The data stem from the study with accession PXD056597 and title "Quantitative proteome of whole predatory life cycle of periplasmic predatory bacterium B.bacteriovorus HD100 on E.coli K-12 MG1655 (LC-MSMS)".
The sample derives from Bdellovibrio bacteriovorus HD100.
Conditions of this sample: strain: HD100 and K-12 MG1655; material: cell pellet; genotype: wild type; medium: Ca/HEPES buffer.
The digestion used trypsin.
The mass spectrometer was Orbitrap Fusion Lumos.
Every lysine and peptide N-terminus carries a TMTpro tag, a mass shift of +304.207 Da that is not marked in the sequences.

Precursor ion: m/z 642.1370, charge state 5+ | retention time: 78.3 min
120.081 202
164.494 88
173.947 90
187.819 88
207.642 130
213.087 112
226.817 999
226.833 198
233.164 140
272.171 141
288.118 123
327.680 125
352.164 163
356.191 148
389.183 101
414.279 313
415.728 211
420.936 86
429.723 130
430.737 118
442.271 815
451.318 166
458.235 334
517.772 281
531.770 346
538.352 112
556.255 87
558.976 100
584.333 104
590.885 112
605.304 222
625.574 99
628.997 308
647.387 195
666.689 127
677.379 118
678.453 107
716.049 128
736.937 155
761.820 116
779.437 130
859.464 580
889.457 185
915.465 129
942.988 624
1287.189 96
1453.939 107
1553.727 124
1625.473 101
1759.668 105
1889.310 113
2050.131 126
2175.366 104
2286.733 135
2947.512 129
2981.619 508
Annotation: 272.17 = y2 +PR | 647.39 = y5 +VYI | 859.46 = y7 +PD | 779.44 = y10^2+ +KEH | 942.99 = y13^2+ +PDD | 629.00 = y13^3+ | 666.69 = y14^3+ +I | 442.27 = b1 +H | 327.68 = b3^2+ +PD | 356.19 = b4^2+ +G | 429.72 = b5^2+ +F | 915.47 = b6 +G | 458.24 = b6^2+ | 531.77 = b7^2+ +F | 605.30 = b8^2+ +F | 414.28 = a1 | 213.09 = internal PD | 352.16 = internal FGF | 677.38 = internal DKE | 889.46 = internal PDDKE | 120.08 = imm. F
Sequence: HPDGFGFFIPDDKEHPDVYIPR
Match confidence: confident, 99%
Modified residues: only the fixed ones; Molecular formula: C138[13C]14H218N32[15N]4O40; Monoisotopic mass: 3205.6482 Da; Matched intensity: 49%; Bonds covered: 12 of 21; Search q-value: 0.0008; Protein's organism: Bdellovibrio bacteriovorus; Neutral mass: 3205.649 Da; Residues whose order the peaks leave open: P2-D3, P10-D12, K13-H15, P16-D17, V18-I20, P21-R22